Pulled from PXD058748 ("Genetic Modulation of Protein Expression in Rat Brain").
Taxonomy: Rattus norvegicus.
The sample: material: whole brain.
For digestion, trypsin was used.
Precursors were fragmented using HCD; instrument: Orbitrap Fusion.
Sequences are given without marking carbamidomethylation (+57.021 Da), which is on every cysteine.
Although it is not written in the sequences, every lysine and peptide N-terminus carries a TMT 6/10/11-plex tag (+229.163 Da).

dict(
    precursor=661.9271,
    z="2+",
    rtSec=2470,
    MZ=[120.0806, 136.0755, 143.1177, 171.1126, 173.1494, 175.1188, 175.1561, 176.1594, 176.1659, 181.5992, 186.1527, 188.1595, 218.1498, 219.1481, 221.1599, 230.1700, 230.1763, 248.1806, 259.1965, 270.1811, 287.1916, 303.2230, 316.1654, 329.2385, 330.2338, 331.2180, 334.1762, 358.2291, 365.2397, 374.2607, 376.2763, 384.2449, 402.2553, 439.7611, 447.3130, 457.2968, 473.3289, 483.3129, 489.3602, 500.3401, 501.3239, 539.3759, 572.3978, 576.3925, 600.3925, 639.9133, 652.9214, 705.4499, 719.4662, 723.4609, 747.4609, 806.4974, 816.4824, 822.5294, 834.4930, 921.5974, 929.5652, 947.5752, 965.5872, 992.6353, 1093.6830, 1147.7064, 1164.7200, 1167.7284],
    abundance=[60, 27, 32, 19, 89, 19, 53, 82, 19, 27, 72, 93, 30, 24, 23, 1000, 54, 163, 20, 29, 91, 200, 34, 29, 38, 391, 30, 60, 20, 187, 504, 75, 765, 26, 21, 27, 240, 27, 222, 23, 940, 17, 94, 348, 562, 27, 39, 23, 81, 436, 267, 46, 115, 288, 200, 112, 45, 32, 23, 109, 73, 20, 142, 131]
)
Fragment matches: 230.1700 (whole tag); 501.3239 (b3); 402.2553 (b2); 600.3925 (b4); 376.2763 (y1); 723.4609 (y4); 331.2180 (b1); 576.3925 (y3); 822.5294 (y5); 747.4609 (b5); 473.3289 (a3); 489.3602 (y2); 834.4930 (b6); 303.2230 (a1); 374.2607 (a2); 816.4824 (b6-H2O); 921.5974 (y6); 992.6353 (y7); 572.3978 (a4); 719.4662 (a5); 384.2449 (b2-H2O); 120.0806 (immonium F); 806.4974 (a6); 929.5652 (b7-H2O); 652.9214 (p-H2O 2+); 316.1654 (internal-VFS-H2O); 143.1177 (internal-AV-CO); 947.5752 (b7); 334.1762 (internal-VFS); 270.1811 (internal-AVV); 483.3129 (b3-H2O); 705.4499 (y4-H2O); 171.1126 (internal-AV)
Ranking:
1) TAVVFSLK | 99%
Modifications: only the fixed ones | Chemical formula: C57[13C]8H109N11[15N]2O15 | Precursor mass error: +1.6 ppm | Matched intensity: 83% | Backbone bonds with an ion: 7 of 7 | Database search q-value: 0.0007 | Taxon: Rattus norvegicus | Stretches of unproven order: none